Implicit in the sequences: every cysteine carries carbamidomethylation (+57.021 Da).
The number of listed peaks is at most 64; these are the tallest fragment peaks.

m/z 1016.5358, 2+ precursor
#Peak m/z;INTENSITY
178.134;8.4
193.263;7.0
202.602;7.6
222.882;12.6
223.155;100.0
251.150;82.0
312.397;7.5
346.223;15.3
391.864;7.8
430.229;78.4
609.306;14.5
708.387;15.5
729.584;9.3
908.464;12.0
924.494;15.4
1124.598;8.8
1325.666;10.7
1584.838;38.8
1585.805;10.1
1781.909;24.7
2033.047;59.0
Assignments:
- y4, 430.229
- y9, 924.494
- y11, 1124.598
- y17, 1781.909
- b2, 251.150
- b5, 609.306
- b6, 708.387
- b8, 908.464
- b3-H2O, 346.223
- b15-H2O, 1584.838
- b15-NH3, 1585.805
- a2, 223.155
Leading candidate: HIINMVAESIASAKHPEGK, probability 0.90
Calculated mass: 2031.0571 Da | Explained intensity: 76% | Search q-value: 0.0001 | Protein match: Uncharacterized protein (NVIE_005330, A0A060HDC1) | Protein positions: 522-540 | Organism: Nitrososphaera viennensis | Neutral mass: 2031.057 Da

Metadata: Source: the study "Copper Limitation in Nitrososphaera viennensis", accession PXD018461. The specimen is from Nitrososphaera viennensis EN76. Recorded for this sample: strain: EN76; material: cells; treatment: copper limitation (TETA chelator); time: 13 days; extract: TRIzol protein extract. Peptides were produced with trypsin as the protease. Spectrometer: Q Exactive Plus. Multiply charged fragments may be listed at their singly charged m/z, since the data were charge-deconvoluted.